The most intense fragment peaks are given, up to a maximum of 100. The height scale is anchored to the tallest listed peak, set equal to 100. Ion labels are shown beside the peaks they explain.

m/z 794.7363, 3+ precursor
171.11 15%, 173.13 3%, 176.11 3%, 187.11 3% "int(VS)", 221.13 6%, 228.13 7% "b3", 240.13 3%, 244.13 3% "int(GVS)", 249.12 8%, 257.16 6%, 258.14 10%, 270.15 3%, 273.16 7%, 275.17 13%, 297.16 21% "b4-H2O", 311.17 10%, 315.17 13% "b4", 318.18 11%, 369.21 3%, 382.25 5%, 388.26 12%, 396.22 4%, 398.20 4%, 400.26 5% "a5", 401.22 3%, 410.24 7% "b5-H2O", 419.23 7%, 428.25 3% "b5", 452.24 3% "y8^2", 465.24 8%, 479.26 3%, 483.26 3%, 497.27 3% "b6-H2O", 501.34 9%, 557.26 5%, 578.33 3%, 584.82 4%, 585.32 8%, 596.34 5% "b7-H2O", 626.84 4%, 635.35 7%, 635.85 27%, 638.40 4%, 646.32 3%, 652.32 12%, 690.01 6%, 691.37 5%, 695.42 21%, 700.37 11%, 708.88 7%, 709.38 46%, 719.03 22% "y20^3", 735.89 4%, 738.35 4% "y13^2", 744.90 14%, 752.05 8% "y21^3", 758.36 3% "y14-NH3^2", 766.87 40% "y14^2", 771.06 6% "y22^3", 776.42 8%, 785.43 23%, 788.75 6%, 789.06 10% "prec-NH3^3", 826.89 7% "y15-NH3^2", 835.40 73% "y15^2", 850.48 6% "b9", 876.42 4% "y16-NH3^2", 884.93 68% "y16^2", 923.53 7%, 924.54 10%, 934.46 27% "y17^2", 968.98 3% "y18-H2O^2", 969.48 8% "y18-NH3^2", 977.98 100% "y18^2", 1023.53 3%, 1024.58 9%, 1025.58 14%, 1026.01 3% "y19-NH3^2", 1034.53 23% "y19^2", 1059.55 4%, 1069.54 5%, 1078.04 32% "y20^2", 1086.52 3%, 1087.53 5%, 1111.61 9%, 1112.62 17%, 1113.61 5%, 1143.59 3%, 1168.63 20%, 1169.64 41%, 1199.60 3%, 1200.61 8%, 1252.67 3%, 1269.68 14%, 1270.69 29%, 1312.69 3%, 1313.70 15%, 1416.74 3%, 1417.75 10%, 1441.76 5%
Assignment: AGVSISVVHGNLSEEAANQMRGR (good, 90%)
Formula: C97H164N34O34S; Monoisotopic mass: 2381.1870 Da; Error: +0.0 ppm; Explained intensity: 45%; Bond coverage: 11 of 22; Protein's organism: Mus musculus; Residues the ladder does not order: N11-E15, A16-R23
Looks chimeric with: VAFTGSTEVGHLIQK/2 at m/z 793.93, with b2 (171.11), y2 (275.17), b3 (318.18), y3 (388.26), b4 (419.23), y4 (501.34), y5 (638.40), y6 (695.42), y8 (923.53), y9 (1024.58), b11 (1086.52), y10 (1111.61), y11 (1168.63), b12 (1199.60), y12 (1269.68), b13 (1312.69), y13 (1416.74)

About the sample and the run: The sample derives from Mus musculus. Sample details: material: primary hepatocytes; genotype: liver-specific Cluh knockout. Enzyme used for proteolysis: trypsin. Fragmentation: HCD; instrument: Q Exactive.